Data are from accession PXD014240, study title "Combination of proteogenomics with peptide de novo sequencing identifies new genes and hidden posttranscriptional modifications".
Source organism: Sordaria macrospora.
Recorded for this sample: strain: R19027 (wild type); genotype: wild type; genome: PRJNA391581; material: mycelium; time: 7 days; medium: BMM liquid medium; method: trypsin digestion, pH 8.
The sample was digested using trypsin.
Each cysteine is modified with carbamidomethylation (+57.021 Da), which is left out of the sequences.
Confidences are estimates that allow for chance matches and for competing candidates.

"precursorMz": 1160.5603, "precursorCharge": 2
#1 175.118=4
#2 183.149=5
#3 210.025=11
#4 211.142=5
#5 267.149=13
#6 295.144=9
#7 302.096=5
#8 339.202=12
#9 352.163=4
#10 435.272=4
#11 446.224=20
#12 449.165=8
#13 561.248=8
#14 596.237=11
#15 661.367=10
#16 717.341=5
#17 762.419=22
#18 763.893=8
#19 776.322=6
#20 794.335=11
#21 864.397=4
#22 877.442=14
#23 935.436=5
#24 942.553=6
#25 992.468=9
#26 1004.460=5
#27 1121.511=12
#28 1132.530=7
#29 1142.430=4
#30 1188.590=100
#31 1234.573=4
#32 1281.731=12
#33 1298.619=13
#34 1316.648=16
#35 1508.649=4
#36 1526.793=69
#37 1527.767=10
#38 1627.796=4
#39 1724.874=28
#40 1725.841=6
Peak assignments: 175.118 -> y1; 183.149 -> int(PI-CO); 211.142 -> int(PI); 267.149 -> a2; 295.144 -> b2; 302.096 -> int(GED); 339.202 -> int(PIQ); 352.163 -> b3; 435.272 -> y3; 449.165 -> int(FGED); 596.237 -> b5; 661.367 -> y5; 762.419 -> y6; 763.893 -> y13^2; 776.322 -> b7-H2O; 794.335 -> b7; 877.442 -> y7; 992.468 -> y8; 1132.530 -> b10; 1188.590 -> y10; 1316.648 -> y11; 1526.793 -> y13; 1724.874 -> y15
Ranked matches:
1) FFGEDPTPIQPVDDTPEFLR: near certain
Molecular formula: C107H154N24O34; Calculated monoisotopic mass: 2319.1059 Da; Precursor error: +0.1 ppm; Backbone bonds with an ion: 12 of 19; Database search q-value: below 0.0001; Protein: Class E vacuolar protein-sorting machinery protein HSE1 (SMACR_05336, A0A8S8ZWH2); Position in protein: 754-773; Protein's organism: Sordaria macrospora